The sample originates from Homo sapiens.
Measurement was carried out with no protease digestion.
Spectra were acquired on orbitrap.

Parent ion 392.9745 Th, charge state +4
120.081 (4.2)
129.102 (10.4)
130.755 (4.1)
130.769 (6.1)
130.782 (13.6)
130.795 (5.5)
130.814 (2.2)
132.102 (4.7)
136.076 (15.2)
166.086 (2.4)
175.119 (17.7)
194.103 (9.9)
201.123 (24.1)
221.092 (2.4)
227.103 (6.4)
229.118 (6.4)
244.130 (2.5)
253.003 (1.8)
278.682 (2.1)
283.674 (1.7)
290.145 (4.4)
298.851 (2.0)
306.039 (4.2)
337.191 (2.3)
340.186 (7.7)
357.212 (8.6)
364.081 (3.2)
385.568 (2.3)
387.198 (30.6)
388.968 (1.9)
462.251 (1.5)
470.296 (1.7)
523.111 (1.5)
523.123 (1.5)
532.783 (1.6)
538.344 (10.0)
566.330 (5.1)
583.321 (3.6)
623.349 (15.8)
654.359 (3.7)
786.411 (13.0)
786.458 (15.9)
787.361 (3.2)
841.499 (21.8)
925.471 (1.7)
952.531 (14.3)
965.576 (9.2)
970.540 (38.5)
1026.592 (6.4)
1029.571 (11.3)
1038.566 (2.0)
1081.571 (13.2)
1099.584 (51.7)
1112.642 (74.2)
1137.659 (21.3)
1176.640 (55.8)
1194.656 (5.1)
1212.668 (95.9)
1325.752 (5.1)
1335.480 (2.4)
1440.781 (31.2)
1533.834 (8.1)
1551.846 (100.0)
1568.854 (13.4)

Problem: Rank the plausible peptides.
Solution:
#1 KDILEEKRAVPDR: very high, 99%

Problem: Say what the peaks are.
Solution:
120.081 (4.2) ?
129.102 (10.4) ?
130.755 (4.1) ?
130.769 (6.1) ?
130.782 (13.6) ?
130.795 (5.5) ?
130.814 (2.2) ?
132.102 (4.7) ?
136.076 (15.2) ?
166.086 (2.4) ?
175.119 (17.7) y1
194.103 (9.9) y3++
201.123 (24.1) int. DI-CO
221.092 (2.4) ?
227.103 (6.4) b2-NH3
229.118 (6.4) int. DI
244.130 (2.5) b2
253.003 (1.8) ?
278.682 (2.1) ?
283.674 (1.7) ?
290.145 (4.4) y2
298.851 (2.0) ?
306.039 (4.2) ?
337.191 (2.3) ?
340.186 (7.7) b3-NH3
357.212 (8.6) b3
364.081 (3.2) ?
385.568 (2.3) ?
387.198 (30.6) y3
388.968 (1.9) ?
462.251 (1.5) ?
470.296 (1.7) b4
523.111 (1.5) ?
523.123 (1.5) ?
532.783 (1.6) ?
538.344 (10.0) ?
566.330 (5.1) ?
583.321 (3.6) ?
623.349 (15.8) ?
654.359 (3.7) ?
786.411 (13.0) ?
786.458 (15.9) ?
787.361 (3.2) ?
841.499 (21.8) y7
925.471 (1.7) ?
952.531 (14.3) y8-H2O
965.576 (9.2) ?
970.540 (38.5) y8
1026.592 (6.4) ?
1029.571 (11.3) ?
1038.566 (2.0) ?
1081.571 (13.2) y9-H2O
1099.584 (51.7) y9
1112.642 (74.2) ?
1137.659 (21.3) ?
1176.640 (55.8) ?
1194.656 (5.1) y10-H2O
1212.668 (95.9) y10
1325.752 (5.1) y11
1335.480 (2.4) ?
1440.781 (31.2) y12
1533.834 (8.1) ?
1551.846 (100.0) ?
1568.854 (13.4) ?

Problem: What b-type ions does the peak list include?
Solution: b2, b3 and b4.

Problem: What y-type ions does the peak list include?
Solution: y1, y2, y3, y7, y8, y9, y10, y11 and y12.

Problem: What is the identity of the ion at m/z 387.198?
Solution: m/z 387.198 is identified as y3, representing the last 3 residues (PDR), charge 1+.